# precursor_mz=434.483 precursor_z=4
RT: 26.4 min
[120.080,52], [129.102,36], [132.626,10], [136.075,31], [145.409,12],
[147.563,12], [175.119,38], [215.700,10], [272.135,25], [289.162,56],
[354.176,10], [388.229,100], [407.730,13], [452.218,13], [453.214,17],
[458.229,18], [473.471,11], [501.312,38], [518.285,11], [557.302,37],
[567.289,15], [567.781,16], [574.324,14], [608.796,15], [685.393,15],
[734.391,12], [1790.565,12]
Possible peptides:
1. TRAEVKFEGDTLVNR	very strong
Modifications: none | Chemical formula: C74H123N23O25 | Calculated monoisotopic mass: 1733.9060 Da | Matched intensity: 65% | Backbone bonds with an ion: 8 of 14 | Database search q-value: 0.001 | Source protein: Green fluorescent protein (GFP, P42212) | Species: Aequorea victoria | Neutral mass: 1733.903 Da | Stretches of unproven order: T1-E4, F7-D10
Identified fragments:
[120.080,52] imm F, [129.102,36] unknown, [132.626,10] unknown, [136.075,31] unknown, [145.409,12] unknown,
[147.563,12] unknown, [175.119,38] y1, [215.700,10] unknown, [272.135,25] y2-NH3, [289.162,56] y2,
[354.176,10] unknown, [388.229,100] y3, [407.730,13] b7-H2O++, [452.218,13] unknown, [453.214,17] unknown,
[458.229,18] b4, [473.471,11] unknown, [501.312,38] y4, [518.285,11] unknown, [557.302,37] b5,
[567.289,15] b10++, [567.781,16] unknown, [574.324,14] unknown, [608.796,15] b11-H2O++, [685.393,15] b6,
[734.391,12] unknown, [1790.565,12] unknown

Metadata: The sample is from Homo sapiens. The sample: extract: immunoprecipitate, in-gel tryptic digest. For digestion, trypsin was used. The instrument was Orbitrap Exploris 480, and the fragmentation method was HCD.